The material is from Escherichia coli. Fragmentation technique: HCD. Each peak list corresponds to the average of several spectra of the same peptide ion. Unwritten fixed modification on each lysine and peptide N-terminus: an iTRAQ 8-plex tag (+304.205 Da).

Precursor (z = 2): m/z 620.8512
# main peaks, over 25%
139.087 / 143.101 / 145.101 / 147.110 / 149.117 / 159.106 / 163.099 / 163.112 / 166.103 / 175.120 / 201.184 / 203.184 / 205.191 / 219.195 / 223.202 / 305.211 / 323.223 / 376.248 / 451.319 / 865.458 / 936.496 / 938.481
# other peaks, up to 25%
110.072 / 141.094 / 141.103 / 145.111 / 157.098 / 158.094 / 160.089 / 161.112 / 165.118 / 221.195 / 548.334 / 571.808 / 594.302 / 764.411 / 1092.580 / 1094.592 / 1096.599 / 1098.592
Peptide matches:
- ATAVSANFR [0.99]
Modifications: only the fixed ones
Calculated monoisotopic mass: 1239.6878 Da
Protein match: Succinate dehydrogenase flavoprotein subunit (sdhA, P0AC41)
Organism: Escherichia coli
Stretches of unproven order: S5-F8
What each peak is: y1 (175.12) | y5 (594.30) | y7 (764.41) | y8 (865.46) | b1 (376.25) | b3 (548.33) | y1-NH3 (158.09) | cleaved tag (305.21)